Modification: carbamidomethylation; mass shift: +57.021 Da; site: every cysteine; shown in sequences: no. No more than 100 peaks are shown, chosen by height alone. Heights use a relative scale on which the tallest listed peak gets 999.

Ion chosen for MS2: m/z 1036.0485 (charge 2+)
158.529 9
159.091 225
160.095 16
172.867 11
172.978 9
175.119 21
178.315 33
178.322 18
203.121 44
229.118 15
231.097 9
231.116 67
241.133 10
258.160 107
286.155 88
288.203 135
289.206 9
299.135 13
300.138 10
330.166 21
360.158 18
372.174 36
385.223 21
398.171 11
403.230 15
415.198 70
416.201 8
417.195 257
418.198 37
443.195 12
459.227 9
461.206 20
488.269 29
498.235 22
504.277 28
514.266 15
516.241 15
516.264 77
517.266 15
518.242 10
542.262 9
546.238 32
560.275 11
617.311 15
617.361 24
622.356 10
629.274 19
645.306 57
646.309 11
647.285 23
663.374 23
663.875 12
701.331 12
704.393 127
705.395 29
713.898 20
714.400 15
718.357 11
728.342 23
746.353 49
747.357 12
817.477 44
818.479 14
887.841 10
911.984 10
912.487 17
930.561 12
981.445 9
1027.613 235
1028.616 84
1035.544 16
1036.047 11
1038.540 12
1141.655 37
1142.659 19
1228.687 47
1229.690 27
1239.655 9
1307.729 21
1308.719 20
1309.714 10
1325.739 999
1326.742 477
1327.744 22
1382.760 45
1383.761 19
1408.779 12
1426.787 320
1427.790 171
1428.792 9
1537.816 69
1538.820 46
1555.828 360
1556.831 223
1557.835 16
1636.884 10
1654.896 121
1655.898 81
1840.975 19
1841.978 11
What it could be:
1) MVWVETPSNPLLSLTDLR (0.99)
Theoretical neutral mass: 2070.0820 Da
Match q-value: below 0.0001
Ions assigned: y1 at 175.119; y2 at 288.203; y3 at 403.230; y4 at 504.277; y5 at 617.361; y6 at 704.393; y7 at 817.477; y8 at 930.561; y9 at 1027.613; y10 at 1141.655; y11 at 1228.687; y12 at 1325.739; y12(2+) at 663.374; y13 at 1426.787; y13(2+) at 713.898; y14 at 1555.828; y15 at 1654.896; y16 at 1840.975; b2 at 231.116; b3 at 417.195; b4 at 516.264; b5 at 645.306; b6 at 746.353; y3-18 at 385.223; y12-18 at 1307.729; y13-18 at 1408.779; y14-18 at 1537.816; y15-18 at 1636.884; y16-18(2+) at 911.984; y16-17(2+) at 912.487; b6-18 at 728.342; a2 at 203.121; a4 at 488.269; a5 at 617.311; a6 at 718.357; parent(2+) at 1036.047; int. VE at 229.118; int. ET at 231.097; int. VW-28 at 258.160; int. VW at 286.155; int. PSN at 299.135; int. VET at 330.166; int. WVE at 415.198; int. VWVE at 514.266; int. WVET at 516.241; int. PSNPLL at 622.356; Imm-W at 159.091; Imm-W 13C at 160.095; y2 13C at 289.206; int. WVE 13C at 416.201; b3 13C at 418.198; b4 13C at 517.266; b5 13C at 646.309; y12(2+) 13C at 663.875; y6 13C at 705.395; y13(2+) 13C at 714.400; b6 13C at 747.357; y7 13C at 818.479; y9 13C at 1028.616; y10 13C at 1142.659; y11 13C at 1229.690; y12 13C at 1326.742; y12 13C2 at 1327.744; y13 13C at 1427.790; y13 13C2 at 1428.792; y14-18 13C at 1538.820; y14 13C at 1556.831; y14 13C2 at 1557.835; y15 13C at 1655.898; y16 13C at 1841.978

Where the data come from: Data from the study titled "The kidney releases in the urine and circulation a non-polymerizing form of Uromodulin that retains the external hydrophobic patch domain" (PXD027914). Conditions of this sample: organism: Homo sapiens; method: Orbitrap Fusion Lumos, trypsin digest, EThcD. The protein sample was treated with trypsin for digestion. Acquired with HCD fragmentation.